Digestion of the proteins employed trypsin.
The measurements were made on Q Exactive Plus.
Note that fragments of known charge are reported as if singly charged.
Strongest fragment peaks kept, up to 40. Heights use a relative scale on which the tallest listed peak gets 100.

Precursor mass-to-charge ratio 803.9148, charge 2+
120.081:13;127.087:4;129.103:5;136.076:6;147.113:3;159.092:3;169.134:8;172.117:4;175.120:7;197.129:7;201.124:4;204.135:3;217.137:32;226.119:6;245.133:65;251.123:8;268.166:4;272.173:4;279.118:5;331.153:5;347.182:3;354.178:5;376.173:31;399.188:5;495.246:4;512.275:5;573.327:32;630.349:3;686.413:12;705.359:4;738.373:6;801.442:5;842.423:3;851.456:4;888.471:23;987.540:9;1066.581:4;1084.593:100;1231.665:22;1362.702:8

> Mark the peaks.
y1 at 147.113 | y5 at 573.327 | y6 at 686.413 | y7 at 801.442 | y8 at 888.471 | y9 at 987.540 | y10 at 1084.593 | y11 at 1231.665 | y12 at 1362.702 | b2 at 245.133 | b3 at 376.173 | y1-H2O at 129.103 | y10-H2O at 1066.581 | a2 at 217.137 | int(PV-CO) at 169.134 | int(PV) at 197.129 | int(LS) at 201.124 | int(MF-CO) at 251.123 | int(MF) at 279.118 | int(PVSD) at 399.188 | int(PVSDL) at 512.275 | immonium F at 120.081

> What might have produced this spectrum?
{"MLMFPVSDLPELSK": 0.99}